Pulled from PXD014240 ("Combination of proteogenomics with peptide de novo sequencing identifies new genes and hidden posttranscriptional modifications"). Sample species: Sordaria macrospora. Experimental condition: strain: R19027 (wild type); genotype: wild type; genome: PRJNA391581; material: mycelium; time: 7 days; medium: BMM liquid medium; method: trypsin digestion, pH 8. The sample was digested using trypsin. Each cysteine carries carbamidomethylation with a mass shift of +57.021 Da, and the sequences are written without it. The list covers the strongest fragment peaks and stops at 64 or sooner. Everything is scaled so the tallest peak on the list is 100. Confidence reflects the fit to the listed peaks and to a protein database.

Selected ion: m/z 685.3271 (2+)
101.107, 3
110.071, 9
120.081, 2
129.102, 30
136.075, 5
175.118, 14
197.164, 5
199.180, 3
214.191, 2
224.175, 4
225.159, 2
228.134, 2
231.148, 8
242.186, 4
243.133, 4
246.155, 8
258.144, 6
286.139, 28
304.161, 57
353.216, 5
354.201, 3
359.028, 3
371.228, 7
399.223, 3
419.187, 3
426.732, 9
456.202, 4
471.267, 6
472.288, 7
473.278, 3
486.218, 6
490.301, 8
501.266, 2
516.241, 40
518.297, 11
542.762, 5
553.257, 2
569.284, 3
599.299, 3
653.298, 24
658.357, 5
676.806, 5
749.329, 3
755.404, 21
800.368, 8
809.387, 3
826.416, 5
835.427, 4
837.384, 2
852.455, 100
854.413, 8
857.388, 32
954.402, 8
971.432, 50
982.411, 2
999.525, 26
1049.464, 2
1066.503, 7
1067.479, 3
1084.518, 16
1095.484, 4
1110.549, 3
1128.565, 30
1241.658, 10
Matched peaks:
m/z 175.12: y1 +R
m/z 304.16: y2 +E
m/z 419.19: y3 +D
m/z 516.24: y4 +P
m/z 653.30: y5 +H
m/z 800.37: y6 +F
m/z 857.39: y7 +G
m/z 971.43: y8 +N
m/z 486.22: y8 2+
m/z 1084.52: y9 +L
m/z 542.76: y9 2+
m/z 599.30: y10 2+ +I
m/z 286.14: b3 +GDI
m/z 399.22: b4 +L
m/z 854.41: b8
m/z 954.40: y8-NH3
m/z 1067.48: y9-NH3
m/z 553.26: b6-NH3
m/z 837.38: b8-NH3
m/z 1049.46: b10-NH3
m/z 258.14: a3
m/z 826.42: a8
m/z 228.13: int. LN
m/z 110.07: imm H
m/z 120.08: imm F
Top hit: GDILNGFHPDER (secure)
PTMs: none | Formula: C59H88N18O20 | Calculated mass: 1368.6422 Da | Error: -1.9 ppm | Matched intensity: 47% | Cleavages seen: 10 of 11 | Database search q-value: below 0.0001 | Protein: Phospho-2-dehydro-3-deoxyheptonate aldolase (SMACR_04834, A0A8S8ZV66) | Species: Sordaria macrospora | Precursor neutral mass: 1368.640 Da | Residues the ladder does not order: G1-D2
Probably co-isolated: KIEFPPPSVEAR, charge 2, m/z 685.37; its peaks: b2 242.19, y2 246.16, b3 371.23, b4 518.30, y7 755.40, y8 852.46, y9 999.53, y10 1128.57, y11 1241.66